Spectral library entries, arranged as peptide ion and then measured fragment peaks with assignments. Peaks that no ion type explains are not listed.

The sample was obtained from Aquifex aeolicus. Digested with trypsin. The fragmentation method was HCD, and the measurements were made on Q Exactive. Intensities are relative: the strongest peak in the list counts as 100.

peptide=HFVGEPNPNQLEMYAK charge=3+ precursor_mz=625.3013
201.124[14] (y2-NH3)
218.150[24] (y2)
257.139[27] (a2)
285.134[48] (b2)
340.162[15] (internal-PNQ)
366.191[30] (b3-H2O)
381.214[15] (y3)
384.204[15] (b3)
512.254[19] (y4)
538.758[13] (y9-NH3++)
547.272[31] (y9++)
552.255[19] (b5-H2O)
570.267[100] (b5)
641.294[40] (y5)
754.377[32] (y6)
764.342[15] (b7-NH3)
781.361[66] (b7)
865.416[33] (y7-NH3)
882.440[25] (y7)
996.478[25] (y8)
1093.525[41] (y9)
How sure: 0.99

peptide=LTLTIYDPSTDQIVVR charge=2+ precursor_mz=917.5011
175.119[11] (y1)
187.144[15] (a2)
197.129[10] (b2-H2O)
215.139[23] (b2)
274.188[8] (y2)
298.177[12] (internal-TLT-H2O)
310.212[17] (b3-H2O)
316.188[4] (internal-TLT)
328.224[5] (b3)
411.260[37] (b4-H2O)
429.271[17] (b4)
507.786[5] (y9++)
524.344[10] (b5-H2O)
614.395[10] (y5)
711.420[6] (y6-H2O)
1014.558[100] (y9)
1129.588[36] (y10)
1292.647[66] (y11)
1405.734[16] (y12)
1506.778[11] (y13)
How sure: 0.99

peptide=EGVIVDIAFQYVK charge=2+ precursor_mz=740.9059
159.076[10] (a2)
169.061[14] (b2-H2O)
185.165[23] (internal-VI-CO)
187.071[58] (b2)
201.123[23] (internal-DI-CO)
213.159[13] (internal-VI)
215.102[10] (internal-VD)
229.118[11] (internal-DI)
246.181[6] (y2)
258.144[21] (a3)
268.129[15] (b3-H2O)
286.139[90] (b3)
300.155[10] (internal-DIA)
328.187[15] (internal-IVD)
347.174[7] (internal-AFQ)
371.231[12] (a4)
381.213[20] (b4-H2O)
399.223[24] (b4)
409.245[20] (y3)
480.278[7] (b5-H2O)
510.232[7] (internal-AFQY)
520.278[7] (y4-NH3)
537.304[14] (y4)
684.373[28] (y5)
755.408[41] (y6)
868.495[30] (y7)
983.519[100] (y8)
1082.586[88] (y9)
1195.670[37] (y10)
How sure: 0.99

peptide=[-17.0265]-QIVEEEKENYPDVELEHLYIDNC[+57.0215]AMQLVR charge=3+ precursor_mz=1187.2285
175.119[29] (y1)
229.118[15] (internal-VE)
251.149[9] (internal-HL)
259.093[18] (internal-EE)
274.187[11] (y2)
296.196[9] (a3)
312.154[11] (internal-PDV)
324.192[20] (b3)
358.162[10] (internal-VEE)
387.270[9] (y3)
388.134[9] (internal-EEE)
441.201[11] (internal-PDVE)
453.235[24] (b4)
535.255[9] (internal-KENY)
582.278[13] (b5)
683.329[8] (y11-NH3++)
816.907[28] (y13++)
877.434[10] (y7)
937.965[8] (y15++)
950.458[14] (b8-H2O)
968.458[20] (b8)
991.479[43] (y8)
1002.496[10] (y16++)
1032.977[30] (b17++)
1052.031[22] (y17++)
1082.507[23] (b9)
1089.511[37] (b18++)
1106.508[49] (y9)
1158.060[56] (y19++)
1171.057[11] (b19++)
1181.226[15] (precursor-H2O+++)
1219.589[52] (y10)
1227.588[15] (b20++)
1239.609[23] (y20++)
1245.557[30] (b10)
1285.101[17] (b21++)
1296.617[22] (y21++)
1342.624[9] (b11)
1352.619[11] (y22-NH3++)
1361.136[20] (y22++)
1382.658[100] (y11)
1425.165[19] (y23++)
1457.668[20] (b12)
1481.202[9] (y24-NH3++)
1489.717[9] (y24++)
1495.739[43] (y12)
1632.810[26] (y13)
1685.763[12] (b14)
1761.836[13] (y14)
1927.902[26] (b16)
How sure: 0.99